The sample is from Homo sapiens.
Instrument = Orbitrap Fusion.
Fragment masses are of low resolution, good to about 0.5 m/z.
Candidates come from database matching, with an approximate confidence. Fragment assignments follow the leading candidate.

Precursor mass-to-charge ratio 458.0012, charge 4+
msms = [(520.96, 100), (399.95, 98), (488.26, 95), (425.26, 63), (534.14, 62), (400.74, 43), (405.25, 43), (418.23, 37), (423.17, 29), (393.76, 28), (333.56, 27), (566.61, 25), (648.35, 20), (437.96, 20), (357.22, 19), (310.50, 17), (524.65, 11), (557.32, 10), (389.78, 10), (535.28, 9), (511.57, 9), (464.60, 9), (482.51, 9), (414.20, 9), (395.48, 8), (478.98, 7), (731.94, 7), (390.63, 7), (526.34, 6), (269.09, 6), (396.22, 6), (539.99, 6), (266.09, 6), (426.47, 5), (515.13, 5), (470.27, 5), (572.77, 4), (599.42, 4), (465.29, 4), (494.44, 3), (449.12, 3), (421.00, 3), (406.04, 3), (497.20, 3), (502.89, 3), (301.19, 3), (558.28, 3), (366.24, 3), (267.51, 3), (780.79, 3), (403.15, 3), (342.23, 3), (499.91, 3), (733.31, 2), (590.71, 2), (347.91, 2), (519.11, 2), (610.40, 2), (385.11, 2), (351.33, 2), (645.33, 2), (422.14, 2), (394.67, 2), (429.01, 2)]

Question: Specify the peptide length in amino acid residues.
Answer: Number of residues: 12.

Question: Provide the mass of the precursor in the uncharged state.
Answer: 1827.976 Da, calculated as (m/z − 1.00728) × 4.

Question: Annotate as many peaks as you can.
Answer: 269.09: y2+ +HL; 534.14: y5+ +PPA; 733.31: y7+ +AQ; 520.96: b10+++; 425.26: b2-H2O+; 499.91: b5-H3PO4++; 599.42: b7-H3PO4++; 731.94: b10-H3PO4++; 648.35: b7++ or b8-H3PO4++; 535.28: y5+ isotope

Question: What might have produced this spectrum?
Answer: [TMT6plex]-GRK[TMT6plex]ES[Phospho]AQPPAHL
Posterior probability: 0.98

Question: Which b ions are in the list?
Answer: b10.